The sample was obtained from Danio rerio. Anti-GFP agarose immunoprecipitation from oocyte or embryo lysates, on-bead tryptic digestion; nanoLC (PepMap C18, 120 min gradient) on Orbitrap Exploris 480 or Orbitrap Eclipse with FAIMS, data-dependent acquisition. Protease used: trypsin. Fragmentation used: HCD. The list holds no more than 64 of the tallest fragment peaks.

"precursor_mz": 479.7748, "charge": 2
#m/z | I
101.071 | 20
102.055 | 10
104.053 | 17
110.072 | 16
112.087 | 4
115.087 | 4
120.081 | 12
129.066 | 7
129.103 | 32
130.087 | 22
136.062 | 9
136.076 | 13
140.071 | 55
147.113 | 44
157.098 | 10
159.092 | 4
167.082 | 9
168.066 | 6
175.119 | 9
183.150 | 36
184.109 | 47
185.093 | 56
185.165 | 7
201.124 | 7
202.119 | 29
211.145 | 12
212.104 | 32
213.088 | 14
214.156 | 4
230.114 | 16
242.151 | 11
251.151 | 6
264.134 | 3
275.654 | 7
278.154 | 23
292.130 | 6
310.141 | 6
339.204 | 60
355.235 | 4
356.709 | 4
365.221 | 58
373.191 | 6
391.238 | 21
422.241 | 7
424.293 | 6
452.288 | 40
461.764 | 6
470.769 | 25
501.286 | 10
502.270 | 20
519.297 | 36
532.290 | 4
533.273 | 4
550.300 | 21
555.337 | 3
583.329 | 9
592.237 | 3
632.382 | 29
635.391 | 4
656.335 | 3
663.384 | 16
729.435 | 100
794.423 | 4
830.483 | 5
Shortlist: {"QTPIQLMK": "tentative", "QTPLQLMK": "tentative"}
Annotated peaks, assuming the first: {"y1": 147.11, "y2": 278.15, "y3": 391.24, "y4": 519.30, "y5": 632.38, "y6": 729.44, "y6(2+)": 365.22, "y7": 830.48, "b2": 230.11, "y1-H2O": 129.10, "y1-NH3": 130.09, "y4-H2O": 501.29, "y4-NH3": 502.27, "y6-NH3(2+)": 356.71, "b2-H2O": 212.10, "b2-NH3": 213.09, "b3-NH3": 310.14, "b4-H2O": 422.24, "b5-H2O": 550.30, "b6-H2O": 663.38, "b7-H2O": 794.42, "a1": 101.07, "a2": 202.12, "prec-H2O(2+)": 470.77, "internal PI-CO": 183.15, "internal PI": 211.15, "internal IQ-CO": 214.16, "internal IQ": 242.15, "internal PIQ": 339.20, "internal IQL": 355.24, "internal QLM": 373.19, "internal PIQL": 452.29, "internal PIQLM": 583.33, "immonium M": 104.05}